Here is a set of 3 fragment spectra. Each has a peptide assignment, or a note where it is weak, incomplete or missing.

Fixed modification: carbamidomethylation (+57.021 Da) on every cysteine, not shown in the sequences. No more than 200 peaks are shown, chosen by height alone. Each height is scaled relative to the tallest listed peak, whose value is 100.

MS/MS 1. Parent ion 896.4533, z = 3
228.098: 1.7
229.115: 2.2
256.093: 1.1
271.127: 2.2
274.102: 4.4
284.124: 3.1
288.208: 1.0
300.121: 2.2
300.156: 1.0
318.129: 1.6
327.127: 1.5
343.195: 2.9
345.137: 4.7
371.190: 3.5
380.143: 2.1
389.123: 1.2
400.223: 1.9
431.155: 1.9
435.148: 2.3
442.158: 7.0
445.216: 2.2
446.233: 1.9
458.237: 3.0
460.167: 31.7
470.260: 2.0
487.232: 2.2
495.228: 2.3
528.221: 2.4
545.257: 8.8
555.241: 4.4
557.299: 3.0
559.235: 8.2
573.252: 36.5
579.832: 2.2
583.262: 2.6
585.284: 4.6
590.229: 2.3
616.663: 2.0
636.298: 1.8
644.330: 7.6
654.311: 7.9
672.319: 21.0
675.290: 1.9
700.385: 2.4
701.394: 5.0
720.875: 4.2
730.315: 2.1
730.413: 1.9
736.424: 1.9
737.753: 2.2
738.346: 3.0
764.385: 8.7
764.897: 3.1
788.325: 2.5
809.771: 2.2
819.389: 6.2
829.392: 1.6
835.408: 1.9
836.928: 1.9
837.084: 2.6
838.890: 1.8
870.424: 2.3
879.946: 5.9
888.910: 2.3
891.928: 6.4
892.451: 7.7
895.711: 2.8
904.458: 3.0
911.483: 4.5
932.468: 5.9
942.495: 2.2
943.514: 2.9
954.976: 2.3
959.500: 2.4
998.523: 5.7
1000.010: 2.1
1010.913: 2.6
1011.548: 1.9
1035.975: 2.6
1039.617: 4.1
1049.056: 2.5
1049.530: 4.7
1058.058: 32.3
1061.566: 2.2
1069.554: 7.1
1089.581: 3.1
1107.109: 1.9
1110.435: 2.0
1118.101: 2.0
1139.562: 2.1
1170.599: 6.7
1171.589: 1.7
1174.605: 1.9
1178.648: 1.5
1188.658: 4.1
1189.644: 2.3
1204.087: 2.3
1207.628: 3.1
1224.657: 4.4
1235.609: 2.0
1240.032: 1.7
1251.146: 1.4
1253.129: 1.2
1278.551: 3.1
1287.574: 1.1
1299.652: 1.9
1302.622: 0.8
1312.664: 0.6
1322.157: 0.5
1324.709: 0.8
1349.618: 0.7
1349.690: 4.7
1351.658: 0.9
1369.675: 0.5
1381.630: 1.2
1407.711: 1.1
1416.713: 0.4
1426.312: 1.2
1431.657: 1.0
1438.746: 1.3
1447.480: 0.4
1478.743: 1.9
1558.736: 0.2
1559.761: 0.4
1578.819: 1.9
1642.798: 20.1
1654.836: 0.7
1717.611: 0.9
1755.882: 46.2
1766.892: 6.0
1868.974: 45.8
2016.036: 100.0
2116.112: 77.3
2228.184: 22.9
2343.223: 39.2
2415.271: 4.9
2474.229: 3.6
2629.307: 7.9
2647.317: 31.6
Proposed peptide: SDAADIVFLIDSSEGVRPDGFAHIR, confident
Assigned peaks:
* 256.093 = b3-H2O
* 274.102 = b3
* 288.208 = y2
* 300.156 = ADI internal
* 327.127 = b4-H2O
* 345.137 = b4
* 371.190 = AADI internal
* 442.158 = b5-H2O
* 460.167 = b5
* 545.257 = a6
* 555.241 = b6-H2O
* 573.252 = b6
* 644.330 = a7
* 654.311 = b7-H2O
* 672.319 = b7
* 700.385 = y6
* 720.875 = y13++
* 764.385 = y14++
* 819.389 = b8
* 879.946 = b17-NH3++
* 932.468 = b9
* 1000.010 = y18-NH3++
* 1049.056 = y19-H2O++
* 1049.530 = y19-NH3++
* 1058.058 = y19++
* 1207.628 = y22++
* 1224.657 = y11
* 1642.798 = y15
* 1755.882 = y16
* 1868.974 = y17
* 2016.036 = y18
* 2228.184 = y20
* 2343.223 = y21

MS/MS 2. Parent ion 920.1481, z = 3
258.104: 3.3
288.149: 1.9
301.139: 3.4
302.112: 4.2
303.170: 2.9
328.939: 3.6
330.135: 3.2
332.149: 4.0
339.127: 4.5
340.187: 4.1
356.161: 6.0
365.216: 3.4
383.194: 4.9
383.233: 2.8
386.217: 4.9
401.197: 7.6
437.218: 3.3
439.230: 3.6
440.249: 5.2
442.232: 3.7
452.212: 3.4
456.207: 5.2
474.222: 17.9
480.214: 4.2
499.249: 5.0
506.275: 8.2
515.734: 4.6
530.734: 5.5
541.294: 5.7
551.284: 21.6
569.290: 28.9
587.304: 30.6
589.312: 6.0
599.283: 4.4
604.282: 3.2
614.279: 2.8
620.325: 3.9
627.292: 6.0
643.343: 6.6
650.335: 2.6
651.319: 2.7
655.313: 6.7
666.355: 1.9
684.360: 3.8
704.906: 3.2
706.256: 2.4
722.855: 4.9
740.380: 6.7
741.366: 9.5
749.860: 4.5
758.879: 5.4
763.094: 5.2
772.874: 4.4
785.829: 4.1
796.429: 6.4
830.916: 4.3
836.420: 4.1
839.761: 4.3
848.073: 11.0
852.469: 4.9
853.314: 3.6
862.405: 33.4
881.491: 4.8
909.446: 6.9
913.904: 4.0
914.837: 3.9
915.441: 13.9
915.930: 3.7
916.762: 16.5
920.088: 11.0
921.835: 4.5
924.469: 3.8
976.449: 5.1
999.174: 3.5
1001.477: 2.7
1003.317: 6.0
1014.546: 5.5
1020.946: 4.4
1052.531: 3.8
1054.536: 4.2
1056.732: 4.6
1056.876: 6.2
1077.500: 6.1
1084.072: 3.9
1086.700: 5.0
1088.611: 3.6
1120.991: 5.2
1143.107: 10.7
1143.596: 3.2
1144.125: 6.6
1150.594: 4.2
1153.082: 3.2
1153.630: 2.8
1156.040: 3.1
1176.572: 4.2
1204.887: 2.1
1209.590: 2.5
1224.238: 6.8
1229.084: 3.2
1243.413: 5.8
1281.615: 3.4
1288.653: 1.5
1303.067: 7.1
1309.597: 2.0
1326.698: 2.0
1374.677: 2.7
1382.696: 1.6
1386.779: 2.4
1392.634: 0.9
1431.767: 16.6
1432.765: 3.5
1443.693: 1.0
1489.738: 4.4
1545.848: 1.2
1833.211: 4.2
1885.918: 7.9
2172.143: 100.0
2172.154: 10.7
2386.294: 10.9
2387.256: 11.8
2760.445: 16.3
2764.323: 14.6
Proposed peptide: unidentified

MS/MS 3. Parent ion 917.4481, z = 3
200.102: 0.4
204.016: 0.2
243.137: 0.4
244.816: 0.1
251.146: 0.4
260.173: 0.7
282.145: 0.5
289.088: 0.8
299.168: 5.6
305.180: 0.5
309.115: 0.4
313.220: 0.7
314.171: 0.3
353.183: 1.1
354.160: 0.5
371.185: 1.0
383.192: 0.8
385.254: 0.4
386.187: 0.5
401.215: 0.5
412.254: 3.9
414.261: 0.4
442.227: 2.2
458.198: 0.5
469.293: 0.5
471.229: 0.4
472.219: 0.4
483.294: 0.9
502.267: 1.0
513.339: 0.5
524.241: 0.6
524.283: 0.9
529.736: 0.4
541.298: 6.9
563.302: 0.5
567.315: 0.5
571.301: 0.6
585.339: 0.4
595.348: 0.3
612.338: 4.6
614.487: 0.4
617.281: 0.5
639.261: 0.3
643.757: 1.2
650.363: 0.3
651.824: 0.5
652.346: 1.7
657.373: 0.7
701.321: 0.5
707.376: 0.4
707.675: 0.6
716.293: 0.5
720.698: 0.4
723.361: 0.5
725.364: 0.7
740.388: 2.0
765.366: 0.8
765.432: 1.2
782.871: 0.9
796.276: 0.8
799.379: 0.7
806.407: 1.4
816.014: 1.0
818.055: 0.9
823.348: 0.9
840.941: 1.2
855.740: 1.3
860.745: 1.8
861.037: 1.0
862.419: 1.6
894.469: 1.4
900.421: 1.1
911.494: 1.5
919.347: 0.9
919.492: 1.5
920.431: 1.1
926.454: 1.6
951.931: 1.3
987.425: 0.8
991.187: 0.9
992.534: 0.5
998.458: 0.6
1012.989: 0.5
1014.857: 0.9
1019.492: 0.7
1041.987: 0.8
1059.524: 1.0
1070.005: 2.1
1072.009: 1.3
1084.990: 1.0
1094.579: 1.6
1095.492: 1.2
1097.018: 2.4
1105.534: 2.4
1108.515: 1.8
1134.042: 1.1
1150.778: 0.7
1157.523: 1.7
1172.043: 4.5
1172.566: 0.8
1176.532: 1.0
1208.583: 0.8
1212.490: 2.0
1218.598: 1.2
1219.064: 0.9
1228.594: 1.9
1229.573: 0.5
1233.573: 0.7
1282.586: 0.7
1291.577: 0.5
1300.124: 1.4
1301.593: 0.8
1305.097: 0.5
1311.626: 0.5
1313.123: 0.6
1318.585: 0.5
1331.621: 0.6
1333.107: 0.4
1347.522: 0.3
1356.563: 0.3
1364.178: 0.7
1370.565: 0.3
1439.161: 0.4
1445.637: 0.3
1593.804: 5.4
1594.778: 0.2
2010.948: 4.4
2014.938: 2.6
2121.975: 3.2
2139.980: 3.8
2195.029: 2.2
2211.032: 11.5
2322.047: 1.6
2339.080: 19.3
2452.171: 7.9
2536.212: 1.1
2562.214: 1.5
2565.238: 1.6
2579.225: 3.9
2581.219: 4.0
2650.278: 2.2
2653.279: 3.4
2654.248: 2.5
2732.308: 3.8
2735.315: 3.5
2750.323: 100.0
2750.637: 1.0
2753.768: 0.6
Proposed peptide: VAQLEAQCQEPCKD[-18.0106]TVQIHDITGK, unlikely / VAQLEAQCQEPCKDT[-18.0106]VQIHDITGK, unlikely
Assigned peaks, assuming the first:
* 282.145 = b3-NH3
* 299.168 = b3
* 305.180 = y3
* 314.171 = LEA internal
* 386.187 = PCK internal
* 412.254 = b4
* 442.227 = AQLE internal
* 541.298 = b5
* 612.338 = b6
* 652.346 = y6-H2O
* 723.361 = b7-NH3
* 740.388 = b7
* 765.432 = y7-H2O
* 818.055 = y21+++
* 860.745 = y22+++
* 894.469 = y8-NH3
* 900.421 = b8
* 911.494 = y8
* 920.431 = b16++
* 992.534 = y9-H2O
* 1070.005 = y18++
* 1094.579 = y10-NH3
* 1097.018 = y19-NH3++
* 1105.534 = y19++
* 1157.523 = b10
* 1593.804 = y14
* 2010.948 = y17
* 2121.975 = y18-NH3
* 2322.047 = y20-NH3
* 2339.080 = y20
* 2452.171 = y21
* 2562.214 = y22-H2O
* 2750.323 = precursor

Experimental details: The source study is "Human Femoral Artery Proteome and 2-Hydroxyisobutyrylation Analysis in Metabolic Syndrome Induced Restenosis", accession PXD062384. Sample origin: Homo sapiens. Digestion: trypsin. Instrument = timsTOF Pro. Fragments with a clear isotope pattern were recalculated as singly charged ions.